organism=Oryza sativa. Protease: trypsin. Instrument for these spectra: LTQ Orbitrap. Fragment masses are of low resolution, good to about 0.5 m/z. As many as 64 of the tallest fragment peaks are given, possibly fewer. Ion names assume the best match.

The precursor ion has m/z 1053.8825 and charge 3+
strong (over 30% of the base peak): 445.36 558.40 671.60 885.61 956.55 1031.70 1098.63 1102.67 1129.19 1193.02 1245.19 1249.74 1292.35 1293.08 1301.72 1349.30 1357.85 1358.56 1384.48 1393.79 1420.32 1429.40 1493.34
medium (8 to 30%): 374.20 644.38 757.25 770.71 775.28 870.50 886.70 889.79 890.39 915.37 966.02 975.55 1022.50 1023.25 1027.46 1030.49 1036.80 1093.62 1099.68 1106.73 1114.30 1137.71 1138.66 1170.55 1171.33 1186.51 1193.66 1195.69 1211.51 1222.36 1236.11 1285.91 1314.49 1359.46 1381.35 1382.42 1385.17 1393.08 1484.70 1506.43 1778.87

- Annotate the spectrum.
  1301.72 → b26²⁺
1358.56 → b27²⁺
1393.79 → b28²⁺
1349.30 → y27²⁺
1245.19 → b25²⁺
1031.70 → b20²⁺
1420.32 → b29-H2O²⁺
445.36 → y4
1129.19 → b23-H2O²⁺
1102.67 → b22²⁺
1429.40 → b29²⁺
1493.34 → b30²⁺
1193.02 → y24²⁺
1098.63 → y11
558.40 → y5
885.61 → y8
956.55 → y9
671.60 → y6
1249.74 → y25²⁺
1114.30 → y22²⁺
374.20 → y3
1393.08 → y28²⁺
1236.11 → b25-H2O²⁺
770.71 → y7
1195.69 → b24²⁺
966.02 → b19-H2O²⁺
1022.50 → b20-H2O²⁺
1093.62 → b22-H2O²⁺
890.39 → y18²⁺
1030.49 → b10-H2O
1027.46 → y10
886.70 → y8 iso1
1778.87 → y18
775.28 → b7
644.38 → b6-H2O
1099.68 → y11 iso1

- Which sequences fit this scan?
  EFVSQALGTDPHVPGANDLLAAADVLLAAQR - 0.99